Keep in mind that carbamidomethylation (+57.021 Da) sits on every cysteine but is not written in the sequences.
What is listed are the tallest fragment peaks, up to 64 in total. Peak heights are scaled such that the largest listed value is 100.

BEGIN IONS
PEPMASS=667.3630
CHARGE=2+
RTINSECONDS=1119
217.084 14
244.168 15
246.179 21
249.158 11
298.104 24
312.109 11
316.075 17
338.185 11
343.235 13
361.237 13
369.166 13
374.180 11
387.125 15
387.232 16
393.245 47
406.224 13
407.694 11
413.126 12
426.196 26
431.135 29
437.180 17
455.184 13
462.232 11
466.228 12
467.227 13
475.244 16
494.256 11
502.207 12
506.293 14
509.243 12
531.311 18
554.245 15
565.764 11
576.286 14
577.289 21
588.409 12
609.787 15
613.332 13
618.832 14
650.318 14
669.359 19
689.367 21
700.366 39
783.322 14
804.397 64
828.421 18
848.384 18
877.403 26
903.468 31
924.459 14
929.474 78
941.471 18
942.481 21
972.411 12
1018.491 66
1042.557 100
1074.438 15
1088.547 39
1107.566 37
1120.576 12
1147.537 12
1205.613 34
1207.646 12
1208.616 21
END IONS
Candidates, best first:
- KYITQSGYFVK - high, 99%
Modifications: none
Elemental formula: C64H96N14O17
Precursor error: +2.7 ppm
Share of listed intensity explained: 36%
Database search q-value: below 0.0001
Source protein: ADP-ribosylhydrolase ARH1 (Adprh, P54923)
Organism: Mus musculus
Precursor neutral mass: 1332.711 Da
Identified fragments: {"246.179": "y2", "387.232": "b3-H2O", "393.245": "y3", "462.232": "b8-H2O^2", "467.227": "int(GYFV)", "506.293": "b4", "613.332": "y5", "700.366": "y6", "828.421": "y7", "924.459": "b8-NH3", "929.474": "y8", "941.471": "b8", "942.481": "b8 iso1", "1042.557": "y9", "1088.547": "b9", "1205.613": "y10"}
Another precursor seems to contribute: DAEDVDLTHYR [z=2] - y4 576.286, y5 689.367, y6 804.397, y7 903.468, y8 1018.491, y9 1147.537

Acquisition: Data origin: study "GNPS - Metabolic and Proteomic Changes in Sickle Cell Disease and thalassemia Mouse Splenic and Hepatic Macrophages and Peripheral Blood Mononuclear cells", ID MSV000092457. organism=Mus musculus. Conditions of this sample: material: spleen macrophages; health: beta-thalassemia; genotype: Hbbth3/+ (heterozygous beta1/beta2 globin deletion). Proteins were digested with trypsin. Instrument | timsTOF Pro 2.